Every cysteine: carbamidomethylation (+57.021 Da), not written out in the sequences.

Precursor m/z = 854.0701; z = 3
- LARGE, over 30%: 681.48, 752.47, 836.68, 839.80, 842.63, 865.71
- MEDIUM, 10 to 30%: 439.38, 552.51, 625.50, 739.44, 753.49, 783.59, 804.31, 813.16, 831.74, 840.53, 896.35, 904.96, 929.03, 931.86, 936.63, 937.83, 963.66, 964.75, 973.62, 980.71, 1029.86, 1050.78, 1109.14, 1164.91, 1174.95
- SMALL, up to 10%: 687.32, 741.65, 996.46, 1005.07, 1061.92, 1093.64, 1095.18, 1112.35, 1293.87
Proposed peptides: {"QGENKFYIGDDENNALAEITYR": "confident, 99%"}
Modifications: none | Source protein: Acetyltransferase, GNAT family protein (NWMN_2419, A0A0H3KAG0) | Order not shown by the fragments: Q1-F6, Y7-I8, G9-D11, Y21-R22
Peak labels: 439.38 -> y3+ +TYR | 552.51 -> y4+ +I | 681.48 -> y5+ +E | 752.47 -> y6+ +A | 865.71 -> y7+ +L | 936.63 -> y8+ +A | 1050.78 -> y9+ +N | 1164.91 -> y10+ +N | 1293.87 -> y11+ +E | 929.03 -> y16++ | 980.71 -> b8+ | 813.16 -> b14++ | 904.96 -> b16++ +AL | 1005.07 -> b18++ +AE | 1061.92 -> b19++ +I | 1112.35 -> b20++ +T | 963.66 -> b8-NH3+ | 625.50 -> b11-H2O++ | 753.49 -> y6+ M+1 | 937.83 -> y8+ M+1 | 964.75 -> b8-NH3+ M+1

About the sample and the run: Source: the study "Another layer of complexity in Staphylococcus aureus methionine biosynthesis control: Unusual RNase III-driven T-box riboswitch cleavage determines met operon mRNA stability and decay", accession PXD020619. This one is from Staphylococcus aureus subsp. aureus str. Newman. Experimental condition: strain: Newman; material: cells; medium: chemically defined medium without methionine; treatment: methionine addition after methionine deprivation; dose: 10 mM methionine. Protease: trypsin. Low-resolution MS/MS; allow 0.5 m/z on fragment masses.